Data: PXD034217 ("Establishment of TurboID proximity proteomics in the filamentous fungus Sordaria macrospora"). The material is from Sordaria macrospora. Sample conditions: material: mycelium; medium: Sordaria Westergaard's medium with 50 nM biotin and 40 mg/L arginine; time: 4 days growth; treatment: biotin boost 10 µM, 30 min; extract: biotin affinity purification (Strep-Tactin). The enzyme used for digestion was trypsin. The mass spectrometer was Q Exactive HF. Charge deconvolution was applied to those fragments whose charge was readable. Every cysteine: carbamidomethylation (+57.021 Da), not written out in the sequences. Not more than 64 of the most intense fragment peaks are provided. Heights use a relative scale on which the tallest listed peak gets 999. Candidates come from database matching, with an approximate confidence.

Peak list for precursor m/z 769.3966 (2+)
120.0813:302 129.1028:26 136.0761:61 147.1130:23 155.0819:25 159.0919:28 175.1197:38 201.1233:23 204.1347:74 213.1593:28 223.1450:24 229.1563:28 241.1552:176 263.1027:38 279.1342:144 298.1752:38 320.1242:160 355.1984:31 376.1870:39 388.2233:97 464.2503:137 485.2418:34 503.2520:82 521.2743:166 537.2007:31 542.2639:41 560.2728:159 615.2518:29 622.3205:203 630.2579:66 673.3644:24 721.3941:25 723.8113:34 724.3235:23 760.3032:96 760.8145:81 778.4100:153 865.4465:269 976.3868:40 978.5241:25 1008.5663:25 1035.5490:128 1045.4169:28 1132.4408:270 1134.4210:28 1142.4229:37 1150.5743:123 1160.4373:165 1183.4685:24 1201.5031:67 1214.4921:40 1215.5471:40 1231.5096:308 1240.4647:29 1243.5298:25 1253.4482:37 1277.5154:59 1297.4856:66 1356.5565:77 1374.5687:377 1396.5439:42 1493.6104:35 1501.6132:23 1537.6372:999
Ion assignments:
  120.08 immonium F
  129.10 y1-18
  136.08 immonium Y
  147.11 y1
  204.13 y2
  213.16 a2
  223.15 b2-18
  241.16 b2
  320.12 internal-FDG
  355.20 internal-VTGP
  376.19 internal-LFD
  388.22 b3
  464.25 y4
  485.24 b4-18
  503.25 b4
  521.27 y5
  542.26 b5-18
  560.27 b5
  622.32 y6
  721.39 y7
  778.41 y8
  865.45 y9
  978.52 y10
  1035.55 y11
  1150.57 y12
Matches:
1. [Formyl]-VLFDGLSGVTGPYGK [fairly confident, 85%]
Formula: C71H108N16O22
Precursor mass error: -2.4 ppm
Share of listed intensity explained: 42%
Bond coverage: 12 of 14
Organism: Sordaria macrospora
Precursor neutral mass: 1536.779 Da